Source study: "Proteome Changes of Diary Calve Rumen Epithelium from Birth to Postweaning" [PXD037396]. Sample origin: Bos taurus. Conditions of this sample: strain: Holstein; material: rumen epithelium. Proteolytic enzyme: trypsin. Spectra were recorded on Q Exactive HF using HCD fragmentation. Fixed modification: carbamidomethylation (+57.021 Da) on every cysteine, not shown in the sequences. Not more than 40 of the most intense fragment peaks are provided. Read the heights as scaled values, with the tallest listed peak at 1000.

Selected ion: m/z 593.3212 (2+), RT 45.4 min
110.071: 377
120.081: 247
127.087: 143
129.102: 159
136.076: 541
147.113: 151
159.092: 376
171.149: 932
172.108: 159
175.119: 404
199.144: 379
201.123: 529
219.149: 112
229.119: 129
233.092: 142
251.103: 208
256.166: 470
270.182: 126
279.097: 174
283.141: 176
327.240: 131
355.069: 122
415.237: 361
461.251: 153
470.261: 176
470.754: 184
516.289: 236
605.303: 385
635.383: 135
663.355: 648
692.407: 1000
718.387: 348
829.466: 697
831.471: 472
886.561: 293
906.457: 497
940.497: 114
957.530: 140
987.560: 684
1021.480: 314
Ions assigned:
* 175.119 = y1 +R
* 635.383 = y5
* 692.407 = y6 +G
* 829.466 = y7 +H
* 415.237 = y7^2+
* 957.530 = y8 +Q
* 229.119 = b2 +DL
* 940.497 = y8-NH3
* 470.261 = y8-H2O^2+
* 470.754 = y8-NH3^2+
* 201.123 = a2
* 110.071 = Imm-H
* 120.081 = Imm-F
Plausible peptides:
1) DLQHGSLFLR: 99%
Formula: C53H84N16O15
Calculated monoisotopic mass: 1184.6302 Da
Mass error: -2.0 ppm
Backbone bonds with an ion: 5 of 9
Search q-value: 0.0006
Peptide ends: one end was not made by the enzyme
Order taken from the database: D1-L2, S6-L9